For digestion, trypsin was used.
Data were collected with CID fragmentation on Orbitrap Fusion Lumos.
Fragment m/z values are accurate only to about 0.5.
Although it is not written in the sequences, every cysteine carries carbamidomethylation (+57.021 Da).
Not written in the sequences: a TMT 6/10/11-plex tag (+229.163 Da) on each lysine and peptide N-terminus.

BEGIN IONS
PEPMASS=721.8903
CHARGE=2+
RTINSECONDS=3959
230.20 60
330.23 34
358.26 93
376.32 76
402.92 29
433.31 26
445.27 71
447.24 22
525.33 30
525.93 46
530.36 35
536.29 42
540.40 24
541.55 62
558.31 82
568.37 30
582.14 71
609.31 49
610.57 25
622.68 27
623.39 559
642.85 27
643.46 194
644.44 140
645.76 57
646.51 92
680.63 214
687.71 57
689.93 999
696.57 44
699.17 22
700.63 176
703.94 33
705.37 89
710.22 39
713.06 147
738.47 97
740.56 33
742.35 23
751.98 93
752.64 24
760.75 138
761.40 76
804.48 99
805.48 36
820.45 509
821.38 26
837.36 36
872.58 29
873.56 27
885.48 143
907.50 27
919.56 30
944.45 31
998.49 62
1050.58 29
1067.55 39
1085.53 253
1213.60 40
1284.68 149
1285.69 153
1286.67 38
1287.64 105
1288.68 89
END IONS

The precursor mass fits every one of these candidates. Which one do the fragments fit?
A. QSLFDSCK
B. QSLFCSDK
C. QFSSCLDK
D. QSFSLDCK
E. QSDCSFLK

A fits best.

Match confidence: 99%
Annotation: 330.23 = a1; 358.26 = b1; 376.32 = y1; 445.27 = b2; 530.36 = a3; 536.29 = y2; 540.40 = b3-H2O; 558.31 = b3; 623.39 = y3; 705.37 = b4; 713.06 = parent-H2O(2+); 738.47 = y4; 820.45 = b5; 821.38 = b5 isotope; 885.48 = y5; 907.50 = b6; 998.49 = y6; 1050.58 = b7-NH3; 1085.53 = y7